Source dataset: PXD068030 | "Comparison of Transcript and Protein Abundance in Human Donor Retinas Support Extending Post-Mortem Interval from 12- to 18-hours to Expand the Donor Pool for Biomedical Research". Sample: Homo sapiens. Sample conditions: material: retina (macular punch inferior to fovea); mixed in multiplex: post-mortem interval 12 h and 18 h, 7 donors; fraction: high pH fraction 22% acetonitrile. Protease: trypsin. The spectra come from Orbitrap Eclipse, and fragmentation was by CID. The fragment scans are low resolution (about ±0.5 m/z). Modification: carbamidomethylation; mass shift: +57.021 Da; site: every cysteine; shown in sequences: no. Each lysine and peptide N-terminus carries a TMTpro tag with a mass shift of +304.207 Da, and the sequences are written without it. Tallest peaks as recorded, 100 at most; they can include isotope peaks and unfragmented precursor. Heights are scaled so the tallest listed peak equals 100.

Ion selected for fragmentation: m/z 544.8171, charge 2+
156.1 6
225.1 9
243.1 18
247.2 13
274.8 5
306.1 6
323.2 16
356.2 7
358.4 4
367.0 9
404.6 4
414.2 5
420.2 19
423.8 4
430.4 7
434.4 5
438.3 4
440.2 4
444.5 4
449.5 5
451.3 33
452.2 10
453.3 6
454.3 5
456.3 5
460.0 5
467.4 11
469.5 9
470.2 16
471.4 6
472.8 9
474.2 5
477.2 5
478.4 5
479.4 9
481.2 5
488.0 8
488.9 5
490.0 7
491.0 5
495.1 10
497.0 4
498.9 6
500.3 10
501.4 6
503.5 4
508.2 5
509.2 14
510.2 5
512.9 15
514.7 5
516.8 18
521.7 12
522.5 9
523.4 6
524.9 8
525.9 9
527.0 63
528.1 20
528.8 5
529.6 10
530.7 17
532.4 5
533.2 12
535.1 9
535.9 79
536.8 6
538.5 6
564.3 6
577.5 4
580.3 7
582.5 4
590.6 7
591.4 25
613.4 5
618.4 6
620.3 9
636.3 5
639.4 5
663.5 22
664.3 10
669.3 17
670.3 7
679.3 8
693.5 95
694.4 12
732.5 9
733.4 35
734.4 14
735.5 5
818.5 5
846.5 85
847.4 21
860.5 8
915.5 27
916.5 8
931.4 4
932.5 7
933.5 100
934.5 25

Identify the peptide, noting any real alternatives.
{"DLSLLSH": 0.99}

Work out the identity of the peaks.
933.5 = b6 | 846.5 = b5 | 535.9 = precursor-18^2+ | 733.4 = b4 | 915.5 = b6-18 | 934.5 = b6 13C | 847.4 = b5 13C | 420.2 = b1 | 243.1 = y2 | 669.3 = y6 | 734.4 = b4 13C | 533.2 = b2 | 225.1 = y2-18 | 620.3 = b3 | 916.5 = b6-18 13C | 670.3 = y6 13C | 356.2 = y3 | 156.1 = y1 | 818.5 = a5

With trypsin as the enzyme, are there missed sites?
It has none.

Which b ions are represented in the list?
b1, b2, b3, b4, b5 and b6.